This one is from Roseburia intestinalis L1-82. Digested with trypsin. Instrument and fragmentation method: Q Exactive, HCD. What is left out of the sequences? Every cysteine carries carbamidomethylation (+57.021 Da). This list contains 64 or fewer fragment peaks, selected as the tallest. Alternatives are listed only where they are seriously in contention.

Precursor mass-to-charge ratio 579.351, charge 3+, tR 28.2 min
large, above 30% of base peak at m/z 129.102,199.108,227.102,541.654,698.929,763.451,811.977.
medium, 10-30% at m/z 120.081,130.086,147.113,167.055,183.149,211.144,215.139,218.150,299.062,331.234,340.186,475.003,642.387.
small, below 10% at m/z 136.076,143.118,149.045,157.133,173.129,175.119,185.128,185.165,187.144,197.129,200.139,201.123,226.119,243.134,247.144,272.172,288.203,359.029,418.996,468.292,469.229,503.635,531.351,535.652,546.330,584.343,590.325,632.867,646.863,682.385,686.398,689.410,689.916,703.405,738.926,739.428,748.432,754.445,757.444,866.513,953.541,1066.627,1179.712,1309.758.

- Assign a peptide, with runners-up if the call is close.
  #1 LPEIEIRKPESILAK - near certain, 99%

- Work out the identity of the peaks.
  129.102 -> y1-18 | 130.086 -> y1-17 | 147.113 -> y1 | 157.133 -> int(LA-28) | 183.149 -> a2 | 185.128 -> int(LA) | 199.108 -> int(PE-28) | 200.139 -> y2-18 | 201.123 -> y2-17 | 211.144 -> b2 | 215.139 -> int(EI-28) | 218.150 -> y2 | 227.102 -> int(PE) | 243.134 -> int(EI) | 331.234 -> y3 | 340.186 -> b3 | 469.229 -> int(PEIE) | 531.351 -> y5 | 541.654 -> y14(3+) | 642.387 -> y11(2+) | 646.863 -> b11(2+) | 698.929 -> y12(2+) | 703.405 -> b12(2+) | 739.428 -> y7-18 | 754.445 -> y13-18(2+) | 757.444 -> y7 | 763.451 -> y13(2+) | 811.977 -> y14(2+)